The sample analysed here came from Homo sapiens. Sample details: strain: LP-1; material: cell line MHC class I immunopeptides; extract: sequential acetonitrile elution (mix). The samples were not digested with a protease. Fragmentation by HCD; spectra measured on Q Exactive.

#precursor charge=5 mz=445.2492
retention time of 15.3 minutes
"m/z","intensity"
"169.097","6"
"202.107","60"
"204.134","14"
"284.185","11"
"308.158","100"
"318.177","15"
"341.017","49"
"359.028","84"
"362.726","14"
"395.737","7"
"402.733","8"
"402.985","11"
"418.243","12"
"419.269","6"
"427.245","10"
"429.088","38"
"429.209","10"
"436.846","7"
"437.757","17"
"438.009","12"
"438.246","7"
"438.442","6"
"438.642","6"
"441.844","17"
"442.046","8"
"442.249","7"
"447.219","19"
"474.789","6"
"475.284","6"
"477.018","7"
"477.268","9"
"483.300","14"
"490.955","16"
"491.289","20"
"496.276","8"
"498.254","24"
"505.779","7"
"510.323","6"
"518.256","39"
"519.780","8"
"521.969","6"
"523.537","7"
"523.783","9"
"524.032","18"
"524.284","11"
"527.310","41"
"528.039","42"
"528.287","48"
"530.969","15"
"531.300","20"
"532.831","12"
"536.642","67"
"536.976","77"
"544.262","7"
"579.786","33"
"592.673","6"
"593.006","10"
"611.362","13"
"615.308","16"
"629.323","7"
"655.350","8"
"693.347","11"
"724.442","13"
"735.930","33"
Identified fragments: 204.134 -> y2 +GK; 318.177 -> y3 +N; 447.219 -> y4 +E; 518.256 -> y5 +A; 615.308 -> y6 +P; 308.158 -> y6²⁺; 498.254 -> y9²⁺ +SRH; 579.786 -> y10²⁺ +Y; 629.323 -> y11²⁺ +V; 693.347 -> y12²⁺ +Q; 724.442 -> b6; 362.726 -> b6²⁺; 419.269 -> b7²⁺ +I; 483.300 -> b8²⁺ +Q; 532.831 -> b9²⁺ +V; 735.930 -> b12²⁺ +YSR; 490.955 -> b12³⁺; 536.642 -> b13³⁺ +H; 592.673 -> b15³⁺ +PA; 429.209 -> y4-H2O; 474.789 -> b8-NH3²⁺; 441.844 -> p-NH3⁵⁺; 544.262 -> int. YSRH; 442.046 -> p-NH3⁵⁺+i; 442.249 -> p-NH3⁵⁺+2i; 491.289 -> b12³⁺+i; 536.976 -> b13³⁺+i; 593.006 -> b15³⁺+i
Candidate: IQRTPKIQVYSRHPAENGK (prob. 0.99)
PTMs: none
Mass error: +0.7 ppm
Intensity explained: 49%
Cleavages seen: 11 of 18
Protein match: Beta-2-microglobulin (B2M, P61769)
Position in protein: 21-39
Order not fixed by the main ion series: I1-K6, S11-R12, G18-K19